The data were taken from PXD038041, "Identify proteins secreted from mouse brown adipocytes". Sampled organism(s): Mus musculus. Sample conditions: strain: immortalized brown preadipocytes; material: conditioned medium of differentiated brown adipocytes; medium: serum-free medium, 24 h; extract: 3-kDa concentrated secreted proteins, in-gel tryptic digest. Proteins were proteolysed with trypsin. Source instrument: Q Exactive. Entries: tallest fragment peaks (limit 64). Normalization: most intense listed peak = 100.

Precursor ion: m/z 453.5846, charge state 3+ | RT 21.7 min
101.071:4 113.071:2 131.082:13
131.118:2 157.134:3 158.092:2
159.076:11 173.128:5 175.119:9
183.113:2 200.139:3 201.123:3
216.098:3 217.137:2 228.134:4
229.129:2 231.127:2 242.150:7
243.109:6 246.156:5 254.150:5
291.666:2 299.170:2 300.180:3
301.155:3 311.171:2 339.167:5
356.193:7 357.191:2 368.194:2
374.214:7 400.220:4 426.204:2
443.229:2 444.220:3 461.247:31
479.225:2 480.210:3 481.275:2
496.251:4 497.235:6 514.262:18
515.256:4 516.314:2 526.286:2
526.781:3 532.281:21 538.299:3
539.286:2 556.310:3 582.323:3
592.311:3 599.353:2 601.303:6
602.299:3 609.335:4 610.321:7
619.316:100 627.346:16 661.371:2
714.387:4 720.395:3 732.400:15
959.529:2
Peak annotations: y1 = 175.119, y2 = 246.156, y3 = 374.214, y4 = 461.247, y4++ = 231.127, y5 = 532.281, y6 = 619.316, y7 = 732.400, y9 = 959.529, b2 = 159.076, b4 = 400.220, b5 = 514.262, b6 = 627.346, y1-NH3 = 158.092, y2-NH3 = 229.129, y3-NH3 = 357.191, y4-NH3 = 444.220, y5-NH3 = 515.256, y6-H2O = 601.303, y6-H2O++ = 301.155, y7-H2O = 714.387, b3-H2O = 254.150, b5-H2O = 496.251, b5-NH3 = 497.235, b6-H2O = 609.335, b6-NH3 = 610.321, a2 = 131.082, a6 = 599.353, internal SL-CO = 173.128, internal SL-H2O = 183.113, internal NL-CO = 200.139, internal SL = 201.123, internal SQ = 216.098, internal NL = 228.134, internal LQ = 242.150, internal QN = 243.109, internal LQN = 356.193, Q immonium = 101.071
Proposed sequence: ASLQNLLSASQAR, secure, 99%
Elemental formula: C56H99N19O20
Mass error: +0.4 ppm
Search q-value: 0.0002
Species: Mus musculus
Observed mass: 1357.732 Da